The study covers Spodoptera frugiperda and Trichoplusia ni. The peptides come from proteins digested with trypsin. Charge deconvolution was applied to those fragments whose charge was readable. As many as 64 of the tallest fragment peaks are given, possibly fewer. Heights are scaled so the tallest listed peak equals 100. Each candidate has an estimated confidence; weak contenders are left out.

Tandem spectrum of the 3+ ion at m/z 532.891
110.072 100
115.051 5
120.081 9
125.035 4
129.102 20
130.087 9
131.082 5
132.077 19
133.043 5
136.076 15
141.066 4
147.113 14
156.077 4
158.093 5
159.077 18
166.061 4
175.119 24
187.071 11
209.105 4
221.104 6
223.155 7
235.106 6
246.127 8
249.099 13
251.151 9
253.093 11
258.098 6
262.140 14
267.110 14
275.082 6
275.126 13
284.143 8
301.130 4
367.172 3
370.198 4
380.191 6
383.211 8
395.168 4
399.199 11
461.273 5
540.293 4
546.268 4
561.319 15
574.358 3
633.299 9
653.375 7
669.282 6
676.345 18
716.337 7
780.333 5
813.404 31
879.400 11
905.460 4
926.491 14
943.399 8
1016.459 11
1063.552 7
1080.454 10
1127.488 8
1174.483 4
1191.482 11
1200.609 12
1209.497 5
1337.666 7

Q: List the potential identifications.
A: NC(+57.02)IEHYM(+15.99)SFHDK (near certain)

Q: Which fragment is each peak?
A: 110.072 immonium H, 120.081 immonium F, 129.102 y1-H2O, 130.087 y1-NH3, 133.043 immonium C(cam), 136.076 immonium Y, 147.113 y1, 262.140 y2, 275.082 b2, 380.191 int IEH, 399.199 y3, 546.268 y4, 633.299 y5, 716.337 y6-CH4SO, 780.333 y6, 879.400 y7-CH4SO, 943.399 y7, 1016.459 y8-CH4SO, 1080.454 y8, 1191.482 y9-H2O, 1209.497 y9

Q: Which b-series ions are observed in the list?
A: b2.

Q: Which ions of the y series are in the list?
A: y1, y2, y3, y4, y5, y6, y7, y8 and y9.

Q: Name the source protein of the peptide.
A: Osteopetrosis-associated transmembrane protein 1 (LOC118281314, A0A9R0ET00, Spodoptera frugiperda), residues 79 to 90; it is shared, with other genes numbering 1.

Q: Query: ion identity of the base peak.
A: m/z 110.072 represents immonium H, namely the immonium ion of histidine.